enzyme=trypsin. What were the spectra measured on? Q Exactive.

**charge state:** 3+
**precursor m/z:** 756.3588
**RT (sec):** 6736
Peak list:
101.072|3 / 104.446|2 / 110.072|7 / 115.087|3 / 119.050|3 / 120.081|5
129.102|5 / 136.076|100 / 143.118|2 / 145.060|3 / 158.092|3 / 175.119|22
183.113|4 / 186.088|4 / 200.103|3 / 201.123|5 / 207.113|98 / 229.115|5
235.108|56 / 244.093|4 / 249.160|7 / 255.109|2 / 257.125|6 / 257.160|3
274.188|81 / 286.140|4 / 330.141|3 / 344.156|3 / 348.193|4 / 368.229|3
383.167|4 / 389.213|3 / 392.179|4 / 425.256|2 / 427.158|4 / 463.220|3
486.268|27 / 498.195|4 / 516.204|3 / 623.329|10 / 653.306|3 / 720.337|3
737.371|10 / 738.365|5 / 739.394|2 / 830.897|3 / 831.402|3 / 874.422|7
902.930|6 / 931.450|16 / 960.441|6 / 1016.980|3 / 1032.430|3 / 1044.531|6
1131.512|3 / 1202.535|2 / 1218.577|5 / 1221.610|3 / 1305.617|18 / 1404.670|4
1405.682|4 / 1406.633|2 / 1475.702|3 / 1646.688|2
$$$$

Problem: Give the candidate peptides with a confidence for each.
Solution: AYLDGSGGAAVSC[Propionamide]LGHNHPDVR, probability 0.90

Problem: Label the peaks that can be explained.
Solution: y1+ (175.119), y2+ (274.188), y3+ (389.213), y4+ (486.268), y5+ (623.329), y6+ (737.371), y7+ (874.422), y8+ (931.450), y9+ (1044.531), y10+ (1218.577), y11+ (1305.617), y11++ (653.306), y12+ (1404.670), y13+ (1475.702), y13++ (738.365), y16++ (830.897), y18++ (902.930), y19++ (960.441), y20++ (1016.980), b2+ (235.108), b3+ (348.193), b4+ (463.220), y1-NH3+ (158.092), y2-NH3+ (257.160), y6-NH3+ (720.337), a2+ (207.113), GS internal (145.060), GGA internal (186.088), GAA internal (200.103), GGAA internal (257.125), LDG internal (286.140), YLD internal (392.179), imm(H) (110.072), imm(Y) (136.076), y16++ isotope (831.402), y12+ isotope (1405.682)